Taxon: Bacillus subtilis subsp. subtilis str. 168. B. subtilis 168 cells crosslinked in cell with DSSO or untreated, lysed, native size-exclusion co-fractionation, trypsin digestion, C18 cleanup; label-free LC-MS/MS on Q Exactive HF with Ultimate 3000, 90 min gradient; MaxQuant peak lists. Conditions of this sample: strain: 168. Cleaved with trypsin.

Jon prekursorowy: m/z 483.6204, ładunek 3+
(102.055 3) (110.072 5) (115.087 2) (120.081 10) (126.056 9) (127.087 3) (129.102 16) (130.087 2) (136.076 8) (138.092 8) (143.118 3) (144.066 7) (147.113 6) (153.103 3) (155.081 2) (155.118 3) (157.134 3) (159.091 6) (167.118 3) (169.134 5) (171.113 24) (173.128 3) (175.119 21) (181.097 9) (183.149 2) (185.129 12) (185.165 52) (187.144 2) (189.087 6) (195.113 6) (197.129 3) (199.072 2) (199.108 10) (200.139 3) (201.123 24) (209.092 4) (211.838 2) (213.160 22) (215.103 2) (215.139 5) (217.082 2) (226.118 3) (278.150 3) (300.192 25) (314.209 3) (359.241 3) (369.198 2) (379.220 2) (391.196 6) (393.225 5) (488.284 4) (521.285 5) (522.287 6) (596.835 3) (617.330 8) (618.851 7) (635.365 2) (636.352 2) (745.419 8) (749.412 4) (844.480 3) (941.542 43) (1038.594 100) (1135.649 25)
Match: VLTPPPVKEEALR
Posterior probability: 99%
Mods: none | Monoisotopic mass: 1447.8399 Da | Precursor mass error: -0.3 ppm | Cleavages seen: 9 of 12 | Protein: Methionyl-tRNA formyltransferase (fmt, P94463) | Position in protein: 43-55 | Species: Bacillus subtilis | Order not shown by the fragments: V1-L2, P6-V7, A11-L12
Matched peaks: 102.055 is immonium E | 157.134 is AL-CO internal | 167.118 is PP-CO internal | 169.134 is PV-CO internal | 171.113 is TP-CO internal | 175.119 is y1 | 181.097 is TP-H2O internal | 185.129 is AL internal | 185.165 is a2 | 187.144 is LT-CO internal | 195.113 is PP internal | 197.129 is PV internal | 199.108 is TP internal | 213.160 is b2 | 215.139 is LT internal | 314.209 is b3 | 359.241 is y3 | 379.220 is y10 3+ | 488.284 is y4 | 617.330 is y5 | 618.851 is y11 2+ | 745.419 is y6 | 941.542 is y8 | 1038.594 is y9 | 1135.649 is y10